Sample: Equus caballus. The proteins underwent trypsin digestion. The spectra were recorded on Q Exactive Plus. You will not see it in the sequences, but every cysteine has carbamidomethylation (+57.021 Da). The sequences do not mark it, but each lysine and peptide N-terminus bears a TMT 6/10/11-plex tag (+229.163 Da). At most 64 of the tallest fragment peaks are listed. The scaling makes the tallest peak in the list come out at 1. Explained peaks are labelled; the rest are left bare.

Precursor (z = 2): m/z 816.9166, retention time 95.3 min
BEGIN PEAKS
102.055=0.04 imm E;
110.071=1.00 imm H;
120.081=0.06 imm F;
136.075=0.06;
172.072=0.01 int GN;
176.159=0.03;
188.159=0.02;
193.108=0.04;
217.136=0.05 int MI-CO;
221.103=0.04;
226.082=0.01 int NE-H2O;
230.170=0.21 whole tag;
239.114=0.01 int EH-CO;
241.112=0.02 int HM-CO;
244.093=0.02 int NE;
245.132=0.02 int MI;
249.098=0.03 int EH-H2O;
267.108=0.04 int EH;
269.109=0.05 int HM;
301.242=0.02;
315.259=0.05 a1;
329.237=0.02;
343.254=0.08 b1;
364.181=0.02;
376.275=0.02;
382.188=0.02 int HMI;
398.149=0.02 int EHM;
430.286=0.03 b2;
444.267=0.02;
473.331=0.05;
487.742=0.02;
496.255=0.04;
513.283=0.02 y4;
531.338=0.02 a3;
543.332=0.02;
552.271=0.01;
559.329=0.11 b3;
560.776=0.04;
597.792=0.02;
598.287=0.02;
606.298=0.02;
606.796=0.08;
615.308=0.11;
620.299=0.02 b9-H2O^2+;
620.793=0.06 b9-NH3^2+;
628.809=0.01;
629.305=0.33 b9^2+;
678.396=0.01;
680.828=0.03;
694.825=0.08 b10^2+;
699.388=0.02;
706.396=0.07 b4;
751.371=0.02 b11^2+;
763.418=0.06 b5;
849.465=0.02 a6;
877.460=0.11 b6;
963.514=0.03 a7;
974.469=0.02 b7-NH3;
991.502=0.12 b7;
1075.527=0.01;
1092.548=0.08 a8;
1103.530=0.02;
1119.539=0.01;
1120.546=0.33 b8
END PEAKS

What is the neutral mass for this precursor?
A neutral mass of 1631.819 Da follows from (m/z − 1.00728) × 2.

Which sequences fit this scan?
ISEFGNNEHMIL, 99%

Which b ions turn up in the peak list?
b1, b2, b3, b4, b5, b6, b7, b8, b9, b10 and b11.

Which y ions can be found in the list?
y4.

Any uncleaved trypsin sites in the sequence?
Count: 0.

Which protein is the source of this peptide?
Lipocalin/cytosolic fatty-acid binding domain-containing protein (LOC100053601, A0A5F5PQP7), residues 159 to 170 (not unique: other genes encoding it, 1).